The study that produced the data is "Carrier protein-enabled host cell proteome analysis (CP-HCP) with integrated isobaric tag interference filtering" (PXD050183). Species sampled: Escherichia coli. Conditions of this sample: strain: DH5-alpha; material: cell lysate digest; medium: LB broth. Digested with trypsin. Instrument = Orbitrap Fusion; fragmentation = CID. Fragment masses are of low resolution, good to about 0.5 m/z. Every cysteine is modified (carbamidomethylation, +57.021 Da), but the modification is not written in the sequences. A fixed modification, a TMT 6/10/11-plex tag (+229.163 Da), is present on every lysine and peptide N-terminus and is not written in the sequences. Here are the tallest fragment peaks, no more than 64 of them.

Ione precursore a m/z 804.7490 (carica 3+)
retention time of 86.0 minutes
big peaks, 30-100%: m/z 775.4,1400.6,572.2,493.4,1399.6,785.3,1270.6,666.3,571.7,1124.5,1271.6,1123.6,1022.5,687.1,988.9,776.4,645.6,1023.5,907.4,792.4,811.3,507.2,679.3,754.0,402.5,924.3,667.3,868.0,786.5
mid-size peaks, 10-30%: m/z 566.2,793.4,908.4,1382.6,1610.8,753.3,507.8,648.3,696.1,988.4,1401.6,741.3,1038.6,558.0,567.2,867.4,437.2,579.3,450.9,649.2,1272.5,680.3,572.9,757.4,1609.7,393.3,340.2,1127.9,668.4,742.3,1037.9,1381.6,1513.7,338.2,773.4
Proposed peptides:
1) FTTSHPIEFTDDIIEVYR, 99%
Mods: only the fixed ones
Chemical formula: C108[13C]4H167N24[15N]O34
Monoisotopic mass: 2411.2212 Da
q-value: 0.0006
Protein: tRNA-2-methylthio-N(6)-dimethylallyladenosine synthase (miaB, P0AEI3)
Location: 236-253
Organism: Escherichia coli
Order not shown by the fragments: F1-T3, Y17-R18
Peak labels:
mz,ion
338.2,y2
340.2,y5++
402.5,b5++
437.2,y3
450.9,b6++
507.2,b7++
566.2,y4
572.2,b8++
579.3,b3
645.6,b9++
648.3,b4-H2O
666.3,b4
667.3,b4 13C
679.3,y5
680.3,y5 13C
696.1,b10++
753.3,b11++
757.4,y12++
775.4,y6-NH3 or a5
785.3,b5-H2O
786.5,b5-H2O 13C
792.4,y6
793.4,y6 13C
811.3,b12++
867.4,b13++
907.4,y7
908.4,y7 13C
924.3,b14++
988.9,b15++
1022.5,y8
1023.5,y8 13C
1037.9,b16++
1123.6,y9
1270.6,y10
1271.6,y10 13C
1382.6,y11-NH3
1399.6,y11
1609.7,y13